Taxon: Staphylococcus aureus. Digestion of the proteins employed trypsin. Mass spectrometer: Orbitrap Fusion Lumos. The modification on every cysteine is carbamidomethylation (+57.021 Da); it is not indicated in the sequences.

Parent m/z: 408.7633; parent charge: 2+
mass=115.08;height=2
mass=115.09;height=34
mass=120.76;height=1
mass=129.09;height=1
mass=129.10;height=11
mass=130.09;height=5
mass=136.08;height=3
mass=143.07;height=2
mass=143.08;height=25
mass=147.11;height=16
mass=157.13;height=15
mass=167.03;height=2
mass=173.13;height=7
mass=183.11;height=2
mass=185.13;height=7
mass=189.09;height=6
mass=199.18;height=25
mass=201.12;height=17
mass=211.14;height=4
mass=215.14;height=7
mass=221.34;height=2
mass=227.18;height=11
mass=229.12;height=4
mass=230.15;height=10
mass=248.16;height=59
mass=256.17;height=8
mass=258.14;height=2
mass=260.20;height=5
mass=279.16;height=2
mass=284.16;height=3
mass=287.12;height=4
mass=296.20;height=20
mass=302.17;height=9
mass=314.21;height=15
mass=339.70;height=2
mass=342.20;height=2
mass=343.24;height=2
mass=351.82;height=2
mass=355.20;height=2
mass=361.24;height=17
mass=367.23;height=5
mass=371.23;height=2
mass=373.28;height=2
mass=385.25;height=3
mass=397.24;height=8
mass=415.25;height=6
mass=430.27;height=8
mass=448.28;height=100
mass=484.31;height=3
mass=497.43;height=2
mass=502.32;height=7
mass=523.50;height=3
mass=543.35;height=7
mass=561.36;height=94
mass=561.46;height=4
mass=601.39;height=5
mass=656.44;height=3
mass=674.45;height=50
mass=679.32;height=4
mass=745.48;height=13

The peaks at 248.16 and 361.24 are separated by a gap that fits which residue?
They sit 113.08 apart, and that matches leucine or isoleucine (L/I) (residue mass 113.08).

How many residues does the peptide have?
Peptide length = 8 residues.

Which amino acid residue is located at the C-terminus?
The residue is lysine (K).

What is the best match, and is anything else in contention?
AAIISLTK
Confidence in the match: 99%
Competing matches: none found

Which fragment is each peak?
147.11 [y1] | 248.16 [y2] | 361.24 [y3] | 448.28 [y4] | 561.36 [y5] | 674.45 [y6] | 745.48 [y7] | 143.08 [b2] | 256.17 [b3] | 129.10 [y1-18] | 130.09 [y1-17] | 230.15 [y2-18] | 343.24 [y3-18] | 430.27 [y4-18] | 543.35 [y5-18] | 656.44 [y6-18] | 115.09 [a2] | 157.13 [int. AI-28] | 173.13 [int. IS-28] | 183.11 [int. IS-18] | 185.13 [int. AI] | 199.18 [int. II-28] | 201.12 [int. IS] | 215.14 [int. LT] | 227.18 [int. II] | 284.16 [int. SLT-18] | 296.20 [int. IIS-18] | 302.17 [int. SLT] | 314.21 [int. IIS] | 415.25 [int. ISLT]